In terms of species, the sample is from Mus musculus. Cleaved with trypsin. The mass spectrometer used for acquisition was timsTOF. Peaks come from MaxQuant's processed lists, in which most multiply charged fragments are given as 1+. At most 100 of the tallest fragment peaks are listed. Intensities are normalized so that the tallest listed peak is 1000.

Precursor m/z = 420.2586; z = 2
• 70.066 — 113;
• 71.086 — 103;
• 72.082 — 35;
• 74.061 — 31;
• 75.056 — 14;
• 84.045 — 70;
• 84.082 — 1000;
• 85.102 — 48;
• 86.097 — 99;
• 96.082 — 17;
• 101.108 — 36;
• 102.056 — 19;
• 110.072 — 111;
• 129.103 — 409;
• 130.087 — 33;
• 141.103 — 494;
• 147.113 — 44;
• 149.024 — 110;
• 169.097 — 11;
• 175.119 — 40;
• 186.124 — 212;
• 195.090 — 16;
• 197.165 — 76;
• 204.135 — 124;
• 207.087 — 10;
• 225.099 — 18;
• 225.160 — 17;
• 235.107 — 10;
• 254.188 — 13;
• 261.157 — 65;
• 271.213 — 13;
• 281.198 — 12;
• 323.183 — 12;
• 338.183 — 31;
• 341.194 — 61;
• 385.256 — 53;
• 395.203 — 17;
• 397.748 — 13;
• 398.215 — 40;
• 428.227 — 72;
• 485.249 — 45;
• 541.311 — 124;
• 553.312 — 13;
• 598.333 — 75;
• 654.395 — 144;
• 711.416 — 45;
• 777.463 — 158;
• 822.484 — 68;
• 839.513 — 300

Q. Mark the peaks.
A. {"147.113": "y(1)", "204.135": "y(2)", "341.194": "y(3)", "428.227": "y(4)", "541.311": "y(5)", "654.395": "y(6)", "186.124": "b(1)", "129.103": "y(1)-H2O", "130.087": "y(1)-NH3", "323.183": "y(3)-H2O", "281.198": "b(2)-H2O", "271.213": "a(2)", "839.513": "parent", "338.183": "internal-LSH", "395.203": "internal-LSHG", "84.082": "Imm-K-NH3", "86.097": "Imm-L/I", "101.108": "Imm-K", "110.072": "Imm-H"}

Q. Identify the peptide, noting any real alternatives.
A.
  (+57.02)-KLLSHGK (confidence 85%)

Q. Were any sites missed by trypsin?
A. 1 found, after K1.

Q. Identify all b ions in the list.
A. b1.